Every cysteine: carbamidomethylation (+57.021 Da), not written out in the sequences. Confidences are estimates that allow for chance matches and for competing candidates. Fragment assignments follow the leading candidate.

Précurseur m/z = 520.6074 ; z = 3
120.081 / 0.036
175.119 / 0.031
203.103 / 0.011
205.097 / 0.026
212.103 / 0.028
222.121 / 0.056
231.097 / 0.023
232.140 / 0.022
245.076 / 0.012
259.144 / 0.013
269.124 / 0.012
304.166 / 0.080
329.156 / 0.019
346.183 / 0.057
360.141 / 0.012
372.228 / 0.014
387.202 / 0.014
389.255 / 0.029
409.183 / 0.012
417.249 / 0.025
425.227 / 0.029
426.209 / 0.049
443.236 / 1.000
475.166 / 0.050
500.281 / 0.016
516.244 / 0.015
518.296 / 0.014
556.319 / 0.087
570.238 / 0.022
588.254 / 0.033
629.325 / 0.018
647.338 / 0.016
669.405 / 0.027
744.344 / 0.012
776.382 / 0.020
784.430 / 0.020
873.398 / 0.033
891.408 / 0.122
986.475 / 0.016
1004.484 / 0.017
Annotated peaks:
175.119  y1
232.140  y2
346.183  y3
443.236  y4
222.121  y4++
556.319  y5
669.405  y6
784.430  y7
205.097  b2
304.166  b3
417.249  b4
518.296  b5
647.338  b6
776.382  b7
891.408  b8
1004.484  b9
329.156  y3-NH3
425.227  y4-H2O
426.209  y4-NH3
500.281  b5-H2O
629.325  b6-H2O
873.398  b8-H2O
986.475  b9-H2O
389.255  a4
203.103  int(TE-CO)
212.103  int(PN)
231.097  int(TE)
245.076  int(ED)
269.124  int(PNG)
360.141  int(TEE)
475.166  int(TEED)
120.081  immonium F
Shortlist:
1) FGVITEEDLIPNGR | 0.99
Mods: none
Formula: C69H110N18O23
Calculated monoisotopic mass: 1558.7991 Da
Intensity explained: 94%
From protein: E3 ubiquitin-protein ligase (SMACR_06117, A0A8S8ZZX6)
Location: 628-641
Precursor neutral mass: 1558.800 Da

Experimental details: Derived from Sordaria macrospora. Sample details: strain: R19027 (wild type); genotype: wild type; genome: PRJNA391581; material: mycelium; time: 7 days; medium: BMM liquid medium; method: trypsin digestion, pH 8. Protease: trypsin.